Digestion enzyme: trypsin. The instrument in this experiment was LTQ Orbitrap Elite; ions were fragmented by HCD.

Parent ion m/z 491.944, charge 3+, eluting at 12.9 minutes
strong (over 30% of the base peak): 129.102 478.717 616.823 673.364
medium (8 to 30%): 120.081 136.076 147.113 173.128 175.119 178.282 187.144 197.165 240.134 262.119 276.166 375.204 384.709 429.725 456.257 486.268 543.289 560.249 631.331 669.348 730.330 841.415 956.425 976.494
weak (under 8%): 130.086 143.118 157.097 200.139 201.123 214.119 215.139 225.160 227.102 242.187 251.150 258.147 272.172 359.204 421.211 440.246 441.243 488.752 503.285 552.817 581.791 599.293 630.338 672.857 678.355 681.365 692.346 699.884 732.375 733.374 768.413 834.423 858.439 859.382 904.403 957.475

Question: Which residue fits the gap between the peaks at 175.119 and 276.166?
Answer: A residue mass of 101.048, that of threonine (T), matches the observed gap of 101.047.

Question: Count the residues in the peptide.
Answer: Number of residues: 12.

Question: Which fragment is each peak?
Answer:
120.081  imm. F
175.119  y_1
225.160  b_2-NH3
242.187  b_2
262.119  int. FN
276.166  y_2
375.204  int. LFN
421.211  y_7-NH3²⁺
429.725  y_7²⁺
486.268  y_8²⁺
543.289  y_9²⁺
616.823  y_10²⁺
673.364  y_11²⁺
841.415  y_7-NH3
858.439  y_7

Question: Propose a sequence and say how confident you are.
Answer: KLFNIPAERETR
Probability: 0.99

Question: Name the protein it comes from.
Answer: Ubiquitin carboxyl-terminal hydrolase 4 (Usp4, P35123), residues 171 to 182.

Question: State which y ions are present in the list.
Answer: y1, y2, y7, y8, y9, y10 and y11.

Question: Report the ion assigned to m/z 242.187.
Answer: The ion observed at m/z 242.187 is b_2. It represents the first 2 residues (KL), charge 1+.

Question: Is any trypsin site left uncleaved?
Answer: 2; cleavage was missed after K1 and R9.